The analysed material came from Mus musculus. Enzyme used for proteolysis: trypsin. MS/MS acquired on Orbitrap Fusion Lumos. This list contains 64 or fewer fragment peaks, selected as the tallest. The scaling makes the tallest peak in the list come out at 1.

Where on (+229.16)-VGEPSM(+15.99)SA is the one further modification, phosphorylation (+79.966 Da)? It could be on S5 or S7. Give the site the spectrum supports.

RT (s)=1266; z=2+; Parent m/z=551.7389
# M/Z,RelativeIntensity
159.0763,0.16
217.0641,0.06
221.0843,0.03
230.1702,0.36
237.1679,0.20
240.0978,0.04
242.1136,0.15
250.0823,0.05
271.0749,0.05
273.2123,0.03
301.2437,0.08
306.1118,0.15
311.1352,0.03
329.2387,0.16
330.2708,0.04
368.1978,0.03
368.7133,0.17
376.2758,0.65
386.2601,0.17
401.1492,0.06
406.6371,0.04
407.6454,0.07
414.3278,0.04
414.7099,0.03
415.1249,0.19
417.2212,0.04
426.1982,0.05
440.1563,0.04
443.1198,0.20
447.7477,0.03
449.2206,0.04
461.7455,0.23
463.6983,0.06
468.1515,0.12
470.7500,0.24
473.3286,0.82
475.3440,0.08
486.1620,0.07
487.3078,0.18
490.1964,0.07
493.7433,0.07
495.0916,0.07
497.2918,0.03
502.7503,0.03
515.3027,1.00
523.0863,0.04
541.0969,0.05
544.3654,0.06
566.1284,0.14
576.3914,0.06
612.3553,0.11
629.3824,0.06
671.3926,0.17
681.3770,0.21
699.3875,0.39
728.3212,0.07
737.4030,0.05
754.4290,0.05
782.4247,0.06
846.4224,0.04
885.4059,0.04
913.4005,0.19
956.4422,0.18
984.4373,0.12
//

Compatible with b5+ at 699.3875 and b6+ at 846.4224: S7. Not compatible: S5. S7 is the site: (+229.16)-VGEPSM(+15.99)S(+79.97)A.

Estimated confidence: 0.90
Other possibilities: (+229.16)-VGEPS(+79.97)M(+15.99)SA (confidence 0.10)
Peak labels (top candidate): y2-H3PO4+ (159.08) | tag ion (230.17) | a1+ (301.24) | y3-H3PO4+ (306.11) | b1+ (329.24) | b2+ (386.26) | a3+ (487.31) | y5-H3PO4+ (490.20) | b3-H2O+ (497.29) | p-H3PO4++ (502.75) | b3+ (515.30) | b4+ (612.36) | a5+ (671.39) | b5-H2O+ (681.38) | b5+ (699.39) | b6-CH4SO+ (782.42) | b6+ (846.42)